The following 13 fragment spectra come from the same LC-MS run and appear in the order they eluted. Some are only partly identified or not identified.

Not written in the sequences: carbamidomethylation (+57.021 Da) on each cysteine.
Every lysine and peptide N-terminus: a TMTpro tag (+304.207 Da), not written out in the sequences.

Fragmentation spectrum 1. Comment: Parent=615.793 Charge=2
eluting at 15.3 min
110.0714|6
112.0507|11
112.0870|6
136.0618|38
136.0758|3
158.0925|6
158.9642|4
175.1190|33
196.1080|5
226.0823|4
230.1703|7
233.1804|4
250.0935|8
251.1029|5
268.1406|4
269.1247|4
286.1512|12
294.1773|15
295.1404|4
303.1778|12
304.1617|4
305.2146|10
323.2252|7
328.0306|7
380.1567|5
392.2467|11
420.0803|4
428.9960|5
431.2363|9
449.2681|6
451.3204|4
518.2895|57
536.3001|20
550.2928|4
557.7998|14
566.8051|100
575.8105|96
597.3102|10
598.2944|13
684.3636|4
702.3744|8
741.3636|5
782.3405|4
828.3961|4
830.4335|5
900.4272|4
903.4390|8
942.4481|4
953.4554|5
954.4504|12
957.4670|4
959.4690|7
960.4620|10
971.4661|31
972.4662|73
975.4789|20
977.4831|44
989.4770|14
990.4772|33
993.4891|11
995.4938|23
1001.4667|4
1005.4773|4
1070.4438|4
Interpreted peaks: y1 at 175.1190, y2 at 303.1778, y3 at 431.2363, b1 at 392.2467, b2 at 449.2681, y1-NH3 at 158.0925, y2-NH3 at 286.1512, y5-H2O at 597.3102, y5-NH3 at 598.2944, y7-H3PO4 at 741.3636, b3-H3PO4 at 518.2895, b5-H3PO4 at 702.3744, b5-H2O at 782.3405, b6-H3PO4 at 830.4335, precursor-H3PO4 2+ at 566.8051, Imm-R-NH3 at 112.0870, whole tag at 305.2146
Top hit: SGS(ph)PSQQR - 55%; SGSPS(ph)QQR - 45%
The peaks do not settle the modification site.

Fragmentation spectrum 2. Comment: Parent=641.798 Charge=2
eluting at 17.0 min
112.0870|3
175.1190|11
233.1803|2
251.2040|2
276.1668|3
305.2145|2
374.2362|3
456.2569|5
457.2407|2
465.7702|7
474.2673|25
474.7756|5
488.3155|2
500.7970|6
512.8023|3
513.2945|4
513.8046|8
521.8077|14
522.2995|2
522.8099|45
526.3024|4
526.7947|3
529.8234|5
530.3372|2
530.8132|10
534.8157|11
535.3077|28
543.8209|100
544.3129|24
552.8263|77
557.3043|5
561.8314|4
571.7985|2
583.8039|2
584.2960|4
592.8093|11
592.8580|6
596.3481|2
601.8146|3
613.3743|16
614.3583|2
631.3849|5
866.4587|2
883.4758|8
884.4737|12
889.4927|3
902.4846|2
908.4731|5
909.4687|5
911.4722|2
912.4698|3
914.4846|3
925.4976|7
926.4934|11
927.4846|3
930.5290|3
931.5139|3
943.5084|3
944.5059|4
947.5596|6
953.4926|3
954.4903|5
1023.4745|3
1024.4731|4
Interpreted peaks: y1 at 175.1190, y2 at 276.1668, y4 at 474.2673, y4-H2O at 456.2569, y4-NH3 at 457.2407, y5-H3PO4 at 557.3043, b2-H3PO4 at 530.3372, b5-H3PO4 at 909.4687, precursor-H3PO4 2+ at 592.8093, Imm-R-NH3 at 112.0870, whole tag at 305.2145
Top hit: S(ph)RT(ph)PTTR - 85%; S(ph)RTPT(ph)TR - 5%
The peaks do not settle the modification site.

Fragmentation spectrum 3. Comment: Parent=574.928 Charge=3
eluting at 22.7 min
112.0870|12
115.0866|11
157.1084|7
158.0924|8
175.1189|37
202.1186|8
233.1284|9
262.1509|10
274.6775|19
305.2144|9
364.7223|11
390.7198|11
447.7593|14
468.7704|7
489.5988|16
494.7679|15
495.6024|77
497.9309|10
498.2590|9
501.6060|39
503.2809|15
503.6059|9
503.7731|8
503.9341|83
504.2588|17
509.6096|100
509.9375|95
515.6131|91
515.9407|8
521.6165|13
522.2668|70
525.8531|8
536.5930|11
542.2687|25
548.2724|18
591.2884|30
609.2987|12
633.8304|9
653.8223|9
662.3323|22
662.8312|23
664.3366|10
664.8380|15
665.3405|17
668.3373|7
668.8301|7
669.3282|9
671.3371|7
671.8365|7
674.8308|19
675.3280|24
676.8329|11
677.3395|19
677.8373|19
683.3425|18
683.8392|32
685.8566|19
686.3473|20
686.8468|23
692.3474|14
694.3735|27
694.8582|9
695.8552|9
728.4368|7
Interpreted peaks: y1 at 175.1189, y2 at 262.1509, y4 at 522.2668, y1-H2O at 157.1084, y1-NH3 at 158.0924, y4-H2O at 504.2588, y5-H3PO4 at 591.2884, b4-H3PO4 2+ at 390.7198, b5-H3PO4 2+ at 468.7704, precursor-H3PO4 3+ at 542.2687, Imm-R-NH3 at 112.0870, whole tag at 305.2144
Top hit: S(ph)RYSRS(ph)PYSR - 55%; SRYS(ph)RS(ph)PYSR - 35%
The peaks do not settle the modification site.

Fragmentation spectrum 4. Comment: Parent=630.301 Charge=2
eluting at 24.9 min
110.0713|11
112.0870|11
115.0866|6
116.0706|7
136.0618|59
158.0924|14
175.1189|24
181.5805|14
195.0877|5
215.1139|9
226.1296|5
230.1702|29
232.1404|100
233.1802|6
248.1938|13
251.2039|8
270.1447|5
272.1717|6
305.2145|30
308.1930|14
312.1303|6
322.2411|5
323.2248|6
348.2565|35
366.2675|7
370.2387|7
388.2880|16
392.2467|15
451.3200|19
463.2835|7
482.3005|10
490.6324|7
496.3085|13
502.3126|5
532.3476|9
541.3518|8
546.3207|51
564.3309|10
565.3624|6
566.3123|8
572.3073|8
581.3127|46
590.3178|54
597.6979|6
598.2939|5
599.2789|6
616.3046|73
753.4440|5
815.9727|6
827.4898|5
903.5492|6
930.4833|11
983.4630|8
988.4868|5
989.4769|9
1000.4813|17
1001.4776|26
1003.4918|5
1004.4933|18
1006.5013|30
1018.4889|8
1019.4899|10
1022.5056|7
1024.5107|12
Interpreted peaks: y1 at 175.1189, y2 at 232.1404, y6 at 616.3046, b1 at 392.2467, b2 at 463.2835, y1-NH3 at 158.0924, y2-NH3 at 215.1139, y6-H2O at 598.2939, y6-NH3 at 599.2789, b3-H3PO4 at 546.3207, b7-H3PO4 at 930.4833, precursor-H3PO4 2+ at 581.3127, PAT internal at 270.1447, Imm-R-NH3 at 112.0870, whole tag at 305.2145
Top hit: SAT(ph)PATDGR - 99%

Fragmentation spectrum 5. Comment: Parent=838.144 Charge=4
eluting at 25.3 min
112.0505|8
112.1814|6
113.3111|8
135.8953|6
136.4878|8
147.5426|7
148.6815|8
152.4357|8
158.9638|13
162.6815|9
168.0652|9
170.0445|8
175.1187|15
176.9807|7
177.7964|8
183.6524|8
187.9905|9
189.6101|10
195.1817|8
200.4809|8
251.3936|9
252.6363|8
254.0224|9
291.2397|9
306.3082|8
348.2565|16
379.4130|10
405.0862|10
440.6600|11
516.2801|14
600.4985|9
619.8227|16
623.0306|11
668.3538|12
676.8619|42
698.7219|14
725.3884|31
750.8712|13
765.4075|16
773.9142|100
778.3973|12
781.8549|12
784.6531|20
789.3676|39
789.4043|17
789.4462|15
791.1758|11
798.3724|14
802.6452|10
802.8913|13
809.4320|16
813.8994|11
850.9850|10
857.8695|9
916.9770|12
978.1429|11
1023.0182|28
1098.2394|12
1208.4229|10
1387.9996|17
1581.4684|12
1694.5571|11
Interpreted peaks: y1 at 175.1187, y12 2+ at 676.8619, y13 2+ at 725.3884, y14 2+ at 773.9142, y14 3+ at 516.2801, y15 2+ at 809.4320, y17 2+ at 916.9770, y19 2+ at 1023.0182, y11-NH3 2+ at 619.8227, y12-NH3 2+ at 668.3538, y14-NH3 2+ at 765.4075
Top hit: QRSHS(ph)GTS(ph)PDNTAPPPPPPRPQPSHSR - 35%; QRS(ph)HSGTS(ph)PDNTAPPPPPPRPQPSHSR - 35%; QRSHSGT(ph)S(ph)PDNTAPPPPPPRPQPSHSR - 10%; QRS(ph)HS(ph)GTSPDNTAPPPPPPRPQPSHSR - 5%
The peaks do not settle the modification site.

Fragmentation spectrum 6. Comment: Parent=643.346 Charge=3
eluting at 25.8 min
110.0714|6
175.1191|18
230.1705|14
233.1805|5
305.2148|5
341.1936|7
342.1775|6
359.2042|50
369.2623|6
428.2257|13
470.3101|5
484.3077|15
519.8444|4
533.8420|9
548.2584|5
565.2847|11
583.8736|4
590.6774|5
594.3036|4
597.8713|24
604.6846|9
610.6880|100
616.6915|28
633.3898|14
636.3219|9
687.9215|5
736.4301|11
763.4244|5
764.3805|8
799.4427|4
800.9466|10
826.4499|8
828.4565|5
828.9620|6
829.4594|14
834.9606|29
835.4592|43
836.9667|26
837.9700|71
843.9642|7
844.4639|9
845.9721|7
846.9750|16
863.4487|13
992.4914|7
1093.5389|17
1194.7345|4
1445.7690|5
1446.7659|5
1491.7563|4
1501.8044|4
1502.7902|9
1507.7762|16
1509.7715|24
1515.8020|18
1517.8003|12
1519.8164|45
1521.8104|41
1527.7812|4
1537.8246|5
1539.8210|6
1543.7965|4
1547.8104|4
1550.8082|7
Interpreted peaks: y1 at 175.1191, y3 at 359.2042, b1 2+ at 369.2623, b3 2+ at 484.3077, b4 2+ at 533.8420, b5 at 1194.7345, b5 2+ at 597.8713, b6 2+ at 633.3898, y3-H2O at 341.1936, y3-NH3 at 342.1775, y4-H3PO4 at 428.2257, y5-H3PO4 at 565.2847, y6-H3PO4 at 636.3219, y7-H3PO4 at 764.3805, y8-H3PO4 at 863.4487, y9-H3PO4 at 992.4914, y10-H3PO4 at 1093.5389, b8-H3PO4 2+ at 736.4301, precursor-H3PO4 3+ at 610.6880, Imm-H at 110.0714, whole tag at 305.2148
Top hit: KTEVQAHS(ph)PSR - 99%

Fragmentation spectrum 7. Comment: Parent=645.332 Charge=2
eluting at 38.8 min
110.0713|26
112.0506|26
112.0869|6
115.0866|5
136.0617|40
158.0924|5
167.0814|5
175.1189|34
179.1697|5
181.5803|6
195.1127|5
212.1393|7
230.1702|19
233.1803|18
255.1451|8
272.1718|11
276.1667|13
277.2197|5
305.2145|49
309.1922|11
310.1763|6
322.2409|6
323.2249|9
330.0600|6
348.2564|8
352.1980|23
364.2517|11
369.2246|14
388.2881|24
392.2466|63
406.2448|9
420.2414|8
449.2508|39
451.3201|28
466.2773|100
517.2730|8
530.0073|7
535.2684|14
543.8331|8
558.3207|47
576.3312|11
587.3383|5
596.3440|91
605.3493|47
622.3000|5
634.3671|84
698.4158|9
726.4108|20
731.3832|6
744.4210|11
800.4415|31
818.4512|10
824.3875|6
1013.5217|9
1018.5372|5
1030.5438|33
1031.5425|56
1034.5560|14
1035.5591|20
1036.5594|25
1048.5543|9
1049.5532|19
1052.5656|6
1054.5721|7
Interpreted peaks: y1 at 175.1189, y2 at 272.1718, y3 at 369.2246, y4 at 466.2773, y6 at 634.3671, b1 at 392.2466, b5 at 824.3875, y1-NH3 at 158.0924, y2-NH3 at 255.1451, y3-NH3 at 352.1980, y4-NH3 at 449.2508, y8-H3PO4 at 800.4415, b3-H3PO4 at 558.3207, b5-H3PO4 at 726.4108, a1 at 364.2517, precursor-H3PO4 2+ at 596.3440, PP internal at 195.1127, Imm-R-NH3 at 112.0869, whole tag at 305.2145
Top hit: SPS(ph)PAPPPR - 95%

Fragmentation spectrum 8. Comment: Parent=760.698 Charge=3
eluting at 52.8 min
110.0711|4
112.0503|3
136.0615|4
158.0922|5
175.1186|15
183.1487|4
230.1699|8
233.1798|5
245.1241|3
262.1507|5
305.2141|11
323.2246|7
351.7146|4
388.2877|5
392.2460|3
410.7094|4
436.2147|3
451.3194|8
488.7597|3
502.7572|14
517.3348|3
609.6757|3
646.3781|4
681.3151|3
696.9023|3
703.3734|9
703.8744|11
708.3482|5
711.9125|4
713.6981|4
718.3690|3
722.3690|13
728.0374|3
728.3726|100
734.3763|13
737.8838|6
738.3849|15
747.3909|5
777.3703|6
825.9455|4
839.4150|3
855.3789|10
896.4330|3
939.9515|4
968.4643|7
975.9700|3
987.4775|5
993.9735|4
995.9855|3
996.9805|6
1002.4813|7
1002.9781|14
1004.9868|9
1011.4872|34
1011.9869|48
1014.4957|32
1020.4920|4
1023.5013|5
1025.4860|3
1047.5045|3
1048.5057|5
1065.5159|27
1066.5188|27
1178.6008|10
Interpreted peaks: y1 at 175.1186, y2 at 262.1507, y4 at 436.2147, y7 at 681.3151, y9 at 855.3789, y10 at 968.4643, y11 at 1065.5159, y12 at 1178.6008, y14 2+ at 703.3734, b1 at 392.2460, b4 at 708.3482, y1-NH3 at 158.0922, y2-NH3 at 245.1241, y11-H2O at 1047.5045, y15-H3PO4 2+ at 737.8838, b5-H3PO4 at 777.3703, b7-H3PO4 2+ at 502.7572, precursor-H3PO4 3+ at 728.0374, whole tag at 305.2141, y14 2+ isotope at 703.8744, y11 isotope at 1066.5188
Top hit: SNSDS(ph)ARLPISSGSTSSSR - 99%

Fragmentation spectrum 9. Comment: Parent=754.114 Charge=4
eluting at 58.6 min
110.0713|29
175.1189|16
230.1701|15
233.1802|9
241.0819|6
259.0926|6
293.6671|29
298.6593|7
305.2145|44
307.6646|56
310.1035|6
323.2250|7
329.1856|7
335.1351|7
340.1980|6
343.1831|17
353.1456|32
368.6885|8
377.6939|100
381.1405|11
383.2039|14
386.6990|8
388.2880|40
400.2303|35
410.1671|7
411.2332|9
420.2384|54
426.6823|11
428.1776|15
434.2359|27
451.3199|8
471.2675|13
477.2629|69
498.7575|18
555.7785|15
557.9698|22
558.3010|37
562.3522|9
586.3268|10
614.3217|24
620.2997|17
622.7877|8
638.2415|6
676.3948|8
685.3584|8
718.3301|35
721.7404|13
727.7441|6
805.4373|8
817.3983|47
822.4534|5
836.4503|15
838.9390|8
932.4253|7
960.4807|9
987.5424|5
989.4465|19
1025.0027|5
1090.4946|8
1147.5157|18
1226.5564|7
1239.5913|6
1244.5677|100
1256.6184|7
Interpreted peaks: y1 at 175.1189, y4 at 400.2303, y5 at 471.2675, y6 at 558.3010, y7 at 718.3301, y8 at 817.3983, y9 at 932.4253, y10 at 989.4465, y11 at 1090.4946, y12 at 1147.5157, y13 at 1244.5677, y13 2+ at 622.7877, y14 2+ at 838.9390, y16 2+ at 960.4807, y17 2+ at 1025.0027, b2 at 477.2629, b3 at 614.3217, b3 2+ at 307.6646, b4 at 685.3584, b4 2+ at 343.1831, b5 2+ at 426.6823, y4-NH3 at 383.2039, y13-H2O at 1226.5564, b3-H2O 2+ at 298.6593, b5-H3PO4 2+ at 377.6939, b6-H3PO4 2+ at 434.2359, b7-H3PO4 2+ at 498.7575, b8-H3PO4 2+ at 555.7785, b9-H3PO4 at 1239.5913, b9-H3PO4 2+ at 620.2997, b10-H3PO4 2+ at 836.4503, a3 at 586.3268, PGTGD internal at 428.1776, EK internal at 562.3522, NEK internal at 676.3948, ENEK internal at 805.4373, Imm-H at 110.0713, whole tag at 305.2145
Top hit: GDHAS(ph)LENEKPGTGDVCSAPAGR - 99%

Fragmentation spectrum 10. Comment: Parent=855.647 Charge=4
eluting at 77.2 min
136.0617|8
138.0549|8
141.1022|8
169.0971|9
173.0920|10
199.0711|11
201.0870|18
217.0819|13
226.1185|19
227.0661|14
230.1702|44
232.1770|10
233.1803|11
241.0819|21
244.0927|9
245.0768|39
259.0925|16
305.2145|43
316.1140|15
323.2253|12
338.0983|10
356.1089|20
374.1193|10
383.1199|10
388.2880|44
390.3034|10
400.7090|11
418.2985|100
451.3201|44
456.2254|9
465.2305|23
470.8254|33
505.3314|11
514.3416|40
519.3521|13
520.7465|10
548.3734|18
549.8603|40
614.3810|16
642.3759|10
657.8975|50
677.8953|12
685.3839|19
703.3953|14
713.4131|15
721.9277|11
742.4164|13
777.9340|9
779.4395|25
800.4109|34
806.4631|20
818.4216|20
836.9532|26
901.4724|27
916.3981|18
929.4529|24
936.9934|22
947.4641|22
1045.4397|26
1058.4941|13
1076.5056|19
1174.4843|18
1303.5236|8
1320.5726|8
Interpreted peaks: y1 at 451.3201, y3 2+ at 470.8254, y4 2+ at 514.3416, y5 2+ at 549.8603, y6 2+ at 614.3810, y7 2+ at 657.8975, y8 2+ at 721.9277, y9 2+ at 779.4395, y10 2+ at 836.9532, y11 2+ at 901.4724, y12 2+ at 936.9934, b1 at 418.2985, b2 at 505.3314, b5 at 916.3981, b6 at 1045.4397, b7 at 1174.4843, b8 at 1303.5236, y8-NH3 2+ at 713.4131, b4-H3PO4 at 703.3953, b5-H3PO4 at 818.4216, b6-H3PO4 at 947.4641, b7-H3PO4 at 1076.5056, b9-H3PO4 at 1320.5726, a1 at 390.3034, EA-CO internal at 173.0920, SE-H2O internal at 199.0711, EA internal at 201.0870, SE internal at 217.0819, ED-H2O internal at 227.0661, EE-H2O internal at 241.0819, DQ internal at 244.0927, ED internal at 245.0768, EE internal at 259.0925, DEA internal at 316.1140, EDE-H2O internal at 356.1089, EDE internal at 374.1193, whole tag at 305.2145
Top hit: LSS(ph)EDEEEDEAEDDQSEASGKK - 95%

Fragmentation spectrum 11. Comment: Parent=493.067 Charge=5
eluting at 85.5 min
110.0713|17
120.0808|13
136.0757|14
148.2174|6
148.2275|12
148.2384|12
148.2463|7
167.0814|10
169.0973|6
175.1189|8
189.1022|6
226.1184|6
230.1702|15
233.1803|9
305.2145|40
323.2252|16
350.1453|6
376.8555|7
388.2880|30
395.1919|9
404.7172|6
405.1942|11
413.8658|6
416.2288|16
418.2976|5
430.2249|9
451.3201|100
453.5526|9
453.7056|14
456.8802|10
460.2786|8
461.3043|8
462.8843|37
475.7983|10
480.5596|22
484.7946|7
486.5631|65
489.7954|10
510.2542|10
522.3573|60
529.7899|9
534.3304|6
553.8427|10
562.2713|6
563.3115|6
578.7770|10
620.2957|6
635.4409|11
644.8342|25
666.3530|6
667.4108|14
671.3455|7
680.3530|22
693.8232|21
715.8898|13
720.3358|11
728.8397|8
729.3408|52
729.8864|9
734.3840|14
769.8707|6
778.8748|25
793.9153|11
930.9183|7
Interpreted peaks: y1 at 451.3201, y2 at 522.3573, y3 at 635.4409, b4 2+ at 453.7056, b6 2+ at 578.7770, b8 2+ at 693.8232, b8 3+ at 462.8843, b9 2+ at 729.3408, b9 3+ at 486.5631, b10 2+ at 778.8748, b11 3+ at 562.2713, b4-H3PO4 2+ at 404.7172, b6-H3PO4 2+ at 529.7899, b7-H2O 2+ at 620.2957, b8-H3PO4 2+ at 644.8342, b9-H3PO4 2+ at 680.3530, b9-H2O 2+ at 720.3358, b10-H3PO4 2+ at 729.8864, b10-H2O 2+ at 769.8707, b11-H3PO4 2+ at 793.9153, Imm-H at 110.0713, Imm-Y at 136.0757, whole tag at 305.2145
Top hit: YRS(ph)DIHTEAVQAALAK - 99%

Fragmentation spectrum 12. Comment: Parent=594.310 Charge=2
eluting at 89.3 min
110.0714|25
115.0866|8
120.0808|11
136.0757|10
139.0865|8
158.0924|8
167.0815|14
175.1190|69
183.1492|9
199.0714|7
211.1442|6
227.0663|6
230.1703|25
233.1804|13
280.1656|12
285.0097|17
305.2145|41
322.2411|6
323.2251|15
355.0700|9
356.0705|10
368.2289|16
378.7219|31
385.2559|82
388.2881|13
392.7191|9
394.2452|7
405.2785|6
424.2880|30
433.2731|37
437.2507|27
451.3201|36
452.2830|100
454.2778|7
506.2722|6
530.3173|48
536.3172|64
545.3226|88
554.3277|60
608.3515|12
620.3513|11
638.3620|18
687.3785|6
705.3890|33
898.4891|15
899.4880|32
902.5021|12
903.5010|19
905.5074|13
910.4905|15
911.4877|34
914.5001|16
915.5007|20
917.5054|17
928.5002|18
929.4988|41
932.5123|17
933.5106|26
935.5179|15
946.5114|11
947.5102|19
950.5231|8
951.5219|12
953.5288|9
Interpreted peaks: y1 at 175.1190, y3 at 385.2559, b1 at 452.2830, y1-NH3 at 158.0924, y3-NH3 at 368.2289, y4-H3PO4 at 454.2778, y6-H3PO4 at 638.3620, b4-H3PO4 at 705.3890, a1 at 424.2880, precursor-H3PO4 2+ at 545.3226, Imm-F at 120.0808, whole tag at 305.2145
Top hit: FPSS(ph)PLR - 95%

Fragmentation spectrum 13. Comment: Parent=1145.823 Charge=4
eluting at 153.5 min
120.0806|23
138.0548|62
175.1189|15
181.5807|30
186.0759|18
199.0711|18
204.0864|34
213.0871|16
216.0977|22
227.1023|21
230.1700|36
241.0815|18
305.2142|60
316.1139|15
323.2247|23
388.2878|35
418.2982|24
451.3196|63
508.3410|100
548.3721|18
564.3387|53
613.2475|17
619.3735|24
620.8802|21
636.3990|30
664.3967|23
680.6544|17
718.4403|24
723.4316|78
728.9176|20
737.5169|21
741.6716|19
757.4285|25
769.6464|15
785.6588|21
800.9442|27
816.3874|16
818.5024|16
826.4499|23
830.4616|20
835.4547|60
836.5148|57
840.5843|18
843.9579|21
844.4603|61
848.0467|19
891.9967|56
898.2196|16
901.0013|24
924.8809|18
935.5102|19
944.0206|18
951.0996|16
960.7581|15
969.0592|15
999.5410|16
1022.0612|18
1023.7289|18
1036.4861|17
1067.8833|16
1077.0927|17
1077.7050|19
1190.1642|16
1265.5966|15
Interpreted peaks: y1 at 451.3196, y2 at 508.3410, y3 at 636.3990, y4 at 723.4316, y5 at 836.5148, b1 at 737.5169, b4 2+ at 564.3387, b5 2+ at 620.8802, b6 2+ at 664.3967, b7 2+ at 728.9176, b8 2+ at 757.4285, b9 2+ at 800.9442, b10 2+ at 844.4603, b11 2+ at 901.0013, y3-NH3 at 619.3735, y5-H2O at 818.5024, b10-H2O 2+ at 835.4547, b11-H2O 2+ at 891.9967, b12-H3PO4 2+ at 935.5102, b13-H3PO4 2+ at 999.5410, SQ internal at 216.0977, AED internal at 316.1139, Imm-F at 120.0806, whole tag at 305.2142
Top hit: KFQDLSEGSSIS(ph)QLSFAEDISADEDDQILSQGK - 45%; KFQDLSEGSS(ph)ISQLSFAEDISADEDDQILSQGK - 35%; KFQDLSEGS(ph)SISQLSFAEDISADEDDQILSQGK - 5%; KFQDLSEGSSISQLS(ph)FAEDISADEDDQILSQGK - 5%
The peaks do not settle the modification site.

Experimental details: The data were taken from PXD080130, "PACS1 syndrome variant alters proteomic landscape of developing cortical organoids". Organism: Homo sapiens. Organoids were sonicated and digested with trypsin on S-Traps, then labelled in five TMTpro 16-plexes with a pooled reference channel. Peptides were split for high-pH reverse-phase fractionation (8 fractions) and Fe-NTA phosphopeptide enrichment (5 fractions), then analysed on an Orbitrap Fusion Lumos. Conditions of this sample: material: cortical organoids. The sample was digested using trypsin. Setup: Orbitrap Fusion Lumos, HCD.